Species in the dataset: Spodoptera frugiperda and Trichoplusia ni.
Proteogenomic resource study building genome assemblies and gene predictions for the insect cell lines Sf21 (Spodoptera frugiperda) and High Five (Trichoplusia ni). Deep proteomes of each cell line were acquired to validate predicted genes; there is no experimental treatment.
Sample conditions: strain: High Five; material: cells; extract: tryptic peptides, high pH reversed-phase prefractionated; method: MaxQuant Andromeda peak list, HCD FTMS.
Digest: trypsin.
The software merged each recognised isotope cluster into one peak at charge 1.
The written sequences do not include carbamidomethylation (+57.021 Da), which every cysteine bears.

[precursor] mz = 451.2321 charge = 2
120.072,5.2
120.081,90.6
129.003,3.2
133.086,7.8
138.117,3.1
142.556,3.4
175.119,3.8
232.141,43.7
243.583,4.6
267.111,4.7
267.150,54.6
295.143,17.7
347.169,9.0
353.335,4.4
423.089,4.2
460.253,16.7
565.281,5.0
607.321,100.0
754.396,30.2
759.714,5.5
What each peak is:
175.12: y1+ +R
232.14: y2+ +G
347.17: y3+ +D
460.25: y4+ +L
607.32: y5+ +F
754.40: y6+ +F
295.14: b2+ +FF
267.15: a2+
120.08: Imm-F
ID: FFFLDGR
How sure: 0.99
Monoisotopic mass: 900.4494 Da; Mass error: +0.3 ppm